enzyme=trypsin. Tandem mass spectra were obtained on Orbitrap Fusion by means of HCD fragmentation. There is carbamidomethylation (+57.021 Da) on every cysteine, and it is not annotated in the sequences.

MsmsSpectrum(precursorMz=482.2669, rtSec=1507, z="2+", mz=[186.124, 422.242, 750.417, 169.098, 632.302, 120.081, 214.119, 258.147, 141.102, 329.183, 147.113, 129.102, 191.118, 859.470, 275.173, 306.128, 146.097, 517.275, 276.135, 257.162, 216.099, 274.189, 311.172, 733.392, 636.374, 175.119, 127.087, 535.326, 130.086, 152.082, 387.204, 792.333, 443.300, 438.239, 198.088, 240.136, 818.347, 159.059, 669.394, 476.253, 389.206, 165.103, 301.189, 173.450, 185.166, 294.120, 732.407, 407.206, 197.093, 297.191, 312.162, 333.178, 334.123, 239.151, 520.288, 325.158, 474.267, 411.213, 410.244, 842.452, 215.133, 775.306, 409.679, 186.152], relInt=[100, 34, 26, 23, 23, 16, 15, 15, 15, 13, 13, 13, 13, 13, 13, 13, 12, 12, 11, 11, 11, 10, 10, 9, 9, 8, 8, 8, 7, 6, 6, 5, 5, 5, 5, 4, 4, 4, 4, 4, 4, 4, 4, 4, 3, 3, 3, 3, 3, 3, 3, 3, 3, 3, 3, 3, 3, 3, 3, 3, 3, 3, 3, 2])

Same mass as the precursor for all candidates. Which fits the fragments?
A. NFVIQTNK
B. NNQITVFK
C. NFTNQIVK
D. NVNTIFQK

Choice D (NVNTIFQK). The b and y ions that match come to 2 for A, 1 for B, 2 for C and 7 for D.

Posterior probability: 0.99
Peak identities: 120.081 = immonium F, 129.102 = y1-18, 130.086 = y1-17, 147.113 = y1, 186.124 = a2, 197.093 = b2-17, 198.088 = int. NT-18, 214.119 = b2, 216.099 = int. NT, 257.162 = y2-18, 258.147 = y2-17, 275.173 = y2, 276.135 = int. FQ, 311.172 = int. NTI-18, 329.183 = int. NTI, 422.242 = y3, 476.253 = int. NTIF, 535.326 = y4, 636.374 = y5, 732.407 = y6-18, 733.392 = y6-17, 750.417 = y6